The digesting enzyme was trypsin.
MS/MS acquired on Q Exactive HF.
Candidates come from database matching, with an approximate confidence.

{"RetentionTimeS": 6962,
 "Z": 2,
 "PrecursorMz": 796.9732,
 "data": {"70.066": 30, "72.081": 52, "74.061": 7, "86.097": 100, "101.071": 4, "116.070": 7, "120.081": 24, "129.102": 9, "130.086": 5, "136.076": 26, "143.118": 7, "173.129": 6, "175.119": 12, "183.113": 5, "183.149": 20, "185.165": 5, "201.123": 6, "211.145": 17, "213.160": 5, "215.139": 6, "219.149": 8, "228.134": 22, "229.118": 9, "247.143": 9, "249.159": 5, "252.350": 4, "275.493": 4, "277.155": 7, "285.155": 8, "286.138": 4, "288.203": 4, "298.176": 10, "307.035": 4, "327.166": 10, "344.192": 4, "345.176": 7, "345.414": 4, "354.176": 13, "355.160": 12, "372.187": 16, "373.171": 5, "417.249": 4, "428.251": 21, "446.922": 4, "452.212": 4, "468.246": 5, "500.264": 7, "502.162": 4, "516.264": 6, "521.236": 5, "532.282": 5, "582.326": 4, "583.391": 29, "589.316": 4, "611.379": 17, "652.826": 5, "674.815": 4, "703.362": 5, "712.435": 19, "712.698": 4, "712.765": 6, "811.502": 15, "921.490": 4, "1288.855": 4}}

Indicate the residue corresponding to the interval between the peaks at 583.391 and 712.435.
The interval measures 129.044 and matches glutamate (E), residue mass 129.043.

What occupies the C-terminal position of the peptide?
Arginine [R].

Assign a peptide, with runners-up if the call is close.
  LNGSPISLVEPVVLR	firm, 99%

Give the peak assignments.
imm(P): 70.066
imm(V): 72.081
imm(L/I): 86.097
int IS-CO: 173.129
y1: 175.119
int IS-H2O: 183.113
int PI-CO: 183.149
int LV-CO: 185.165
int IS: 201.123
int PI: 211.145
int LV: 213.160
b2: 228.134
int VE: 229.118
b3: 285.155
y2: 288.203
int SPI: 298.176
a4: 344.192
b4-H2O: 354.176
b4-NH3: 355.160
b4: 372.187
b5-NH3: 452.212
b6: 582.326
y5: 583.391
y11^2: 611.379
y6: 712.435
y7: 811.502

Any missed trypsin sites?
None.